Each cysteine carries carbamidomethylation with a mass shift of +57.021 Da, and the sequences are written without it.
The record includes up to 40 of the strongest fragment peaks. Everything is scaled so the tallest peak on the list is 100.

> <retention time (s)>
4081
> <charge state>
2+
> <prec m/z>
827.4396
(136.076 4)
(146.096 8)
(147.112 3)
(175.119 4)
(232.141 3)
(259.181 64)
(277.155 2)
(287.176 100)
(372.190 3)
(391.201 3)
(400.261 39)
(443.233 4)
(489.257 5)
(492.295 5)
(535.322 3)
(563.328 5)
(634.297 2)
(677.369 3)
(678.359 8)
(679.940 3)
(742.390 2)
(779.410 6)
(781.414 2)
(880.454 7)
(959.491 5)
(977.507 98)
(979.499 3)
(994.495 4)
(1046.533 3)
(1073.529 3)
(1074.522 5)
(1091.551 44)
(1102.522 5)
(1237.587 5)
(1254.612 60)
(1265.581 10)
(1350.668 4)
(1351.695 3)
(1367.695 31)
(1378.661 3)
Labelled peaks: y1 +R (175.119), y2 +G (232.141), y4 +FL (492.295), y6 +GE (678.359), y7 +T (779.410), y8 +T (880.454), y9 +P (977.507), y9(2+) (489.257), y10 +N (1091.551), y11 +Y (1254.612), y12 +I (1367.695), b2 +(+26.02)-LF (287.176), b3 +I (400.261), b4 +Y (563.328), b5 +N (677.369), y10-NH3 (1074.522), y11-NH3 (1237.587), y12-NH3 (1350.668), b8-NH3 (959.491), a2 (259.181), internal IY (277.155), internal IYN (391.201), imm Y (136.076)
Likeliest peptide: (+26.02)-LFIYNPTTGEFLGR
P(correct): 85%
Mods: an acetaldehyde adduct on the N-terminus | Calculated mass: 1652.8562 Da | Precursor mass error: +5.1 ppm | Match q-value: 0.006 | Protein: Sodium/potassium-transporting ATPase subunit beta-3 (ATP1B3, P54709) | Residues: 18-31 | Species: Homo sapiens | Measured neutral mass: 1652.865 Da | Stretches of unproven order: L1-F2, G9-E10, F11-L12

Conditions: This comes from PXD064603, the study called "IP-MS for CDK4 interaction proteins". The sample was obtained from Homo sapiens. HEK-293T cells transfected with Flag-CDK4 or Flag empty vector for 48 h, NP-40 lysis, Flag M2-agarose immunoprecipitation, SDS-PAGE, in-gel digestion; Orbitrap Fusion Lumos LC-MS/MS. Conditions of this sample: strain: HEK-293T; material: cells; genotype: Flag-CDK4 overexpression; treatment: anti-Flag immunoprecipitation; time: 48 h after transfection; extract: Flag M2-agarose pull-down, SDS-PAGE. Digestion: trypsin. Acquisition details: instrument Orbitrap Fusion Lumos, fragmentation HCD.